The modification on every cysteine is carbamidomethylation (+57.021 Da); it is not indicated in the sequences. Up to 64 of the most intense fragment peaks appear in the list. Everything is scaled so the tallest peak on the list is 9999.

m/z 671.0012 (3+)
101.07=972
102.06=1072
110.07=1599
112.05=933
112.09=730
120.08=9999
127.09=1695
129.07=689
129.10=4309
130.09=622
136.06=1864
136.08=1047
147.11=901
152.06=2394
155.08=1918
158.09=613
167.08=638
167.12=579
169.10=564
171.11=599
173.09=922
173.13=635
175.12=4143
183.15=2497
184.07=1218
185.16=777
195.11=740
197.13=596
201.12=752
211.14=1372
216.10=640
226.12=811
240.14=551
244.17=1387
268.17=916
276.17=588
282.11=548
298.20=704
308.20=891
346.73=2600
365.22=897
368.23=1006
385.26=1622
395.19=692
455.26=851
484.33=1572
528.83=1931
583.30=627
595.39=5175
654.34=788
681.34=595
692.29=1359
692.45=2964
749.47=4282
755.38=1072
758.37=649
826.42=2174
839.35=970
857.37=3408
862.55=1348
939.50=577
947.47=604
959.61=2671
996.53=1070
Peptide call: EGEIS[Phospho]PDFPPLGPPLPLR
Probability: 90%
PTMs: phosphorylation on S5
Formula: C90H140N21O29P
Calculated monoisotopic mass: 2009.9863 Da
Precursor mass error: -2.3 ppm
Matched intensity: 59%
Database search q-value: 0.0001
Source protein: Uncharacterized protein (NCU09824, V5INM4)
Species: Neurospora crassa
Neutral mass: 2009.982 Da
Fragment matches: 102.06 [a1]; 112.09 [immonium R-NH3]; 120.08 [immonium F]; 127.09 [internal GP-CO]; 155.08 [internal GP]; 158.09 [y1-NH3]; 167.12 [internal PP-CO]; 171.11 [internal LG]; 175.12 [y1]; 183.15 [internal PL-CO]; 195.11 [internal PP]; 211.14 [internal PL]; 268.17 [internal PLG]; 298.20 [y5++]; 308.20 [internal PPL]; 346.73 [y6++]; 368.23 [y3-NH3]; 385.26 [y3]; 455.26 [internal FPPL]; 528.83 [y10++]; 595.39 [y5]; 692.45 [y6]; 749.47 [y7]; 857.37 [b8-H3PO4]; 862.55 [y8]; 959.61 [y9]

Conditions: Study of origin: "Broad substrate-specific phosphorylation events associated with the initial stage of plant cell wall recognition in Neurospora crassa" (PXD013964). Derived from Neurospora crassa. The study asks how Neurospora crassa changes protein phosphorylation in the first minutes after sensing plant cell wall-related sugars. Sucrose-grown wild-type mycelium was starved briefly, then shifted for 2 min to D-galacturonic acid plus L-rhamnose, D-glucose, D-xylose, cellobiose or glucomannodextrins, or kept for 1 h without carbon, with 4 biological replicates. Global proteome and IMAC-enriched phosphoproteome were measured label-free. Recorded for this sample: strain: FGSC 2489; genotype: wild type; medium: Vogel's salts, pre-grown on 2% sucrose; treatment: cellobiose; dose: 0.5%; time: 2 minute; extract: IMAC phosphopeptide enrichment. Proteolytic enzyme: trypsin. Data were collected on Q Exactive.